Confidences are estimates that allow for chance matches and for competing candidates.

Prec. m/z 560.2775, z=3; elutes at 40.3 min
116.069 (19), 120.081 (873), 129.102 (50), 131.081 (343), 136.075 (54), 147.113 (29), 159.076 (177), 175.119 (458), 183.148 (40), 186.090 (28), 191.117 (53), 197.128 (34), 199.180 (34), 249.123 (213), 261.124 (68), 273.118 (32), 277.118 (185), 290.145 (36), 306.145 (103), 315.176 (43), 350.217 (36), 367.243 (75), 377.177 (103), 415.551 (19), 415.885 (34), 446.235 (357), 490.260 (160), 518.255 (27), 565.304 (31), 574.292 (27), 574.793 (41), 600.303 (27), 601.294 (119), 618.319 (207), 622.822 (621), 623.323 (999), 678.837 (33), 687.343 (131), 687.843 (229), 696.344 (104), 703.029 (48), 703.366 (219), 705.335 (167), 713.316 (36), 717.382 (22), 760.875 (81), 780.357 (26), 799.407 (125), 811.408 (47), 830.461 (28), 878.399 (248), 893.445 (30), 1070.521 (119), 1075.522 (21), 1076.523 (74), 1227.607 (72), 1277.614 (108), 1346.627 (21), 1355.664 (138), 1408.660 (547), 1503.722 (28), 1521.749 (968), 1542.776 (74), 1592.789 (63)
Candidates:
  SAFEPLRPGYDGVDR (prob. 0.99)
Mods: none | Matched intensity: 40% | Bond coverage: 8 of 14 | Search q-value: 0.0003 | Taxon: Sordaria macrospora | Measured neutral mass: 1677.811 Da | Residues whose order the peaks leave open: S1-A2, L6-R7, P8-D11, G12-V13
Fragment ions:
  175.119 y1
  290.145 y2
  446.235 y4
  878.399 y8
  574.292 y10++
  622.822 y11++
  687.343 y12++
  760.875 y13++
  159.076 b2
  306.145 b3
  273.118 y2-NH3
  1227.607 y11-NH3
  1355.664 y12-H2O
  1503.722 y13-NH3
  131.081 a2
  367.243 int. PLR
  120.081 immonium F
  136.075 immonium Y

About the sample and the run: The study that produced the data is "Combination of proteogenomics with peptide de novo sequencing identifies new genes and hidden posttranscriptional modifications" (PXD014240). The sample was sourced from Sordaria macrospora. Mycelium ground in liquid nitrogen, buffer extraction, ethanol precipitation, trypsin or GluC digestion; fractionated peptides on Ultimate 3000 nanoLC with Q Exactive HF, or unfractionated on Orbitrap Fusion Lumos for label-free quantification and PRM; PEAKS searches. Sample conditions: strain: R19027 (wild type); genotype: wild type; genome: PRJNA391581; material: mycelium; time: 7 days; medium: BMM liquid medium; method: trypsin digestion, pH 8. Protease for the digest: trypsin.